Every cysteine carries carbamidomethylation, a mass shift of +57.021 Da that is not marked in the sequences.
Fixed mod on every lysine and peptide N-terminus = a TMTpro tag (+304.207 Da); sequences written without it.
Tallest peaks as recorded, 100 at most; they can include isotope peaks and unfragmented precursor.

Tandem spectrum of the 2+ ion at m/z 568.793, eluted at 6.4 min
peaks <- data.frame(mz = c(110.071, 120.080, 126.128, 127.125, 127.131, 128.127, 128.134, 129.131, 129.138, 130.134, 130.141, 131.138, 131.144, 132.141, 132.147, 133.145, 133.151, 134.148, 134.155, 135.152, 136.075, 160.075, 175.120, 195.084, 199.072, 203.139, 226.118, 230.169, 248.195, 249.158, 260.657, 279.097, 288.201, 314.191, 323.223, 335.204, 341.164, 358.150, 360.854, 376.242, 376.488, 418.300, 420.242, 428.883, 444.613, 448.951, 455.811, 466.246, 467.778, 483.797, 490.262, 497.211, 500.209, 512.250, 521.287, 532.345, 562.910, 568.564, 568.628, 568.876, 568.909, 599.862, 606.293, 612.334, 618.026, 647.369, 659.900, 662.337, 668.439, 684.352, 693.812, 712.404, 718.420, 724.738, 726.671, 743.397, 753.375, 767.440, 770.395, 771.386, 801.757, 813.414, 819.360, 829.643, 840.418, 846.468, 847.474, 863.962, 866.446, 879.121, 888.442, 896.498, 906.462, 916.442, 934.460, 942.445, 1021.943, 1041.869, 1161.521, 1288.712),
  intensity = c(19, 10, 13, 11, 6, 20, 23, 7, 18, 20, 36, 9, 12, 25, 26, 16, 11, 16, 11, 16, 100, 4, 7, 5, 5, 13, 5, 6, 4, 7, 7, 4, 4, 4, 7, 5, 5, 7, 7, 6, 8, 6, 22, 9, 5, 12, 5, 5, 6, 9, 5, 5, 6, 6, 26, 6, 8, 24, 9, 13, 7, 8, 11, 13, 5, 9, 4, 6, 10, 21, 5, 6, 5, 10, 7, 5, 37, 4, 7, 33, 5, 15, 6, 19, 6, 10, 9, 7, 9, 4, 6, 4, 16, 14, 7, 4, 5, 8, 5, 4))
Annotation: 203.139: y(2) | 420.242: b(1) | 521.287: b(2) | 684.352: b(3) | 771.386: b(4) | 753.375: b(4)-H2O | 916.442: b(5)-H2O | 136.075: immonium Y | 126.128: tag reporter | 127.125: tag reporter | 127.131: tag reporter | 128.127: tag reporter | 128.134: tag reporter | 129.131: tag reporter | 129.138: tag reporter | 130.134: tag reporter | 130.141: tag reporter | 131.138: tag reporter | 131.144: tag reporter | 132.141: tag reporter | 132.147: tag reporter | 133.145: tag reporter | 133.151: tag reporter | 134.148: tag reporter | 134.155: tag reporter | 135.152: tag reporter
Best candidate: DTYSYLA
Assignment confidence: strong
Mods: only the fixed ones | Elemental formula: C46[13C]7H78N8[15N]2O17 | Cleavages seen: 5 of 6 | Organism: Homo sapiens | Neutral mass: 1135.571 Da | Stretches of unproven order: L6-A7

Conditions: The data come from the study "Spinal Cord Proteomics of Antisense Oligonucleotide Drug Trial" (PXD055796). Taxonomy: Homo sapiens. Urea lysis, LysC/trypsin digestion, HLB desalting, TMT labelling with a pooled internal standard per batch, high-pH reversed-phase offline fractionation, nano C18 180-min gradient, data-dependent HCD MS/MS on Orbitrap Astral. For digestion, trypsin was used. These are HCD spectra acquired on Orbitrap Astral.